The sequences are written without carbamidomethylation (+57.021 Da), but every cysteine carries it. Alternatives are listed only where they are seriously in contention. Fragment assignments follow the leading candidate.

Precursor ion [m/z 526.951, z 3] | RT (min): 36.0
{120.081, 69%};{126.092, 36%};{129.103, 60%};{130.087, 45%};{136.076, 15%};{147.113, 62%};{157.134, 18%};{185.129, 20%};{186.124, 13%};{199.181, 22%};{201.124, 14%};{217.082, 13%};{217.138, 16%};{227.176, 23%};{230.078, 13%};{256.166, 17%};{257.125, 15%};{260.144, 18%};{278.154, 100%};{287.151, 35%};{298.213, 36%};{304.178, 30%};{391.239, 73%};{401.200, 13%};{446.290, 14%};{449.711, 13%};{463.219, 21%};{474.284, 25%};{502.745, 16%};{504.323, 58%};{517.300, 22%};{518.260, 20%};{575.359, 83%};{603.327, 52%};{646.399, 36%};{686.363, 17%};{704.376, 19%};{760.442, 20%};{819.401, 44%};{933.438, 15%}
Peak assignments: y2+ = 278.15, y5+ = 575.36, y3+ = 391.24, imm(F) = 120.08, y1+ = 147.11, y1-H2O+ = 129.10, y4+ = 504.32, b4+ = 603.33, y1-NH3+ = 130.09, b6+ = 819.40, y6+ = 646.40, internal AII = 298.21, b3+ = 474.28, internal II = 227.18, internal II-CO = 199.18, y7+ = 760.44, internal AI = 185.13, b5+ = 704.38, y2-H2O+ = 260.14, internal AI-CO = 157.13, internal AAI = 256.17, b5-H2O+ = 686.36, b8++ = 502.75, b7+ = 933.44, internal NAA = 257.13, a3+ = 446.29, b6-H2O++ = 401.20, internal DN = 230.08, internal TD = 217.08
Assignment: (ac)-FRKETDNAAIIMK (90%); else FRK(ac)ETDNAAIIMK (10%)
Modifications: acetylation on the N-terminus; Formula: C69H115N19O21S; Calculated monoisotopic mass: 1577.8236 Da; Intensity explained: 81%; Source protein: Glia maturation factor gamma (GMFG, O60234); Protein's organism: Homo sapiens; Order taken from the database: F1-K3

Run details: The sample was obtained from Homo sapiens. Proteolytic enzyme: trypsin. These are HCD spectra.